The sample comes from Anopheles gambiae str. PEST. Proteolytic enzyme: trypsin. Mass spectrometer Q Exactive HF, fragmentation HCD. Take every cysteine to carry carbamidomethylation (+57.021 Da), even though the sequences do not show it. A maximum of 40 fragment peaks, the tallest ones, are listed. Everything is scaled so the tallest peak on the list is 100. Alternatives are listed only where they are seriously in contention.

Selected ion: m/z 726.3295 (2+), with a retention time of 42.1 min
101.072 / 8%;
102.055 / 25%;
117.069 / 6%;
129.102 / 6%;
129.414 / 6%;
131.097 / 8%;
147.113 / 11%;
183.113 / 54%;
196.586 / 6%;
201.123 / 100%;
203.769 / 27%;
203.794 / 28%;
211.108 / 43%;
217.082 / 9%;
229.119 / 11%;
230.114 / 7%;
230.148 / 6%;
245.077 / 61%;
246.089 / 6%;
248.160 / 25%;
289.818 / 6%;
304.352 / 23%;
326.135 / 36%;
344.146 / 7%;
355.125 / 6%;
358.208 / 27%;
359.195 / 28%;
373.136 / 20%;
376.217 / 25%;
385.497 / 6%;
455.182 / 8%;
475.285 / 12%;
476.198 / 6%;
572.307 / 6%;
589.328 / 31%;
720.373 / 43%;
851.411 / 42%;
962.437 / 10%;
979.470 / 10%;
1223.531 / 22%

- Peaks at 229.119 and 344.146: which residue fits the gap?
  It works out to 115.027, which fits aspartate (D) (residue mass 115.027).

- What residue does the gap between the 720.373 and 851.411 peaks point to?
  The spacing comes out at 131.038. That corresponds to methionine (M), residue mass 131.040.

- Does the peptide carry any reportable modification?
  No, none.

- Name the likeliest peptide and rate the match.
  EVDEQMMNVQTK, 99%

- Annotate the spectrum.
  147.113 = y1, 248.160 = y2, 376.217 = y3, 475.285 = y4, 589.328 = y5, 720.373 = y6, 851.411 = y7, 979.470 = y8, 1223.531 = y10, 229.119 = b2, 344.146 = b3, 129.102 = y1-H2O, 230.148 = y2-H2O, 358.208 = y3-H2O, 359.195 = y3-NH3, 572.307 = y5-NH3, 962.437 = y8-NH3, 211.108 = b2-H2O, 326.135 = b3-H2O, 455.182 = b4-H2O, 102.055 = a1, 201.123 = a2, 217.082 = internal DE-CO, 230.114 = internal QT, 245.077 = internal DE, 246.089 = internal MN, 355.125 = internal DEQ-H2O, 373.136 = internal DEQ, 476.198 = internal MMNV, 101.072 = immonium Q

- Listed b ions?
  b2 and b3.

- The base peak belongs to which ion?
  At m/z 201.123: a2, corresponding to the first 2 residues (EV), charge 1+, minus CO.

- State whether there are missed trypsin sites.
  The peptide contains none.

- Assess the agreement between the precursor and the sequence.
  Error in ppm: +0.8 (calculated m/z 726.3289).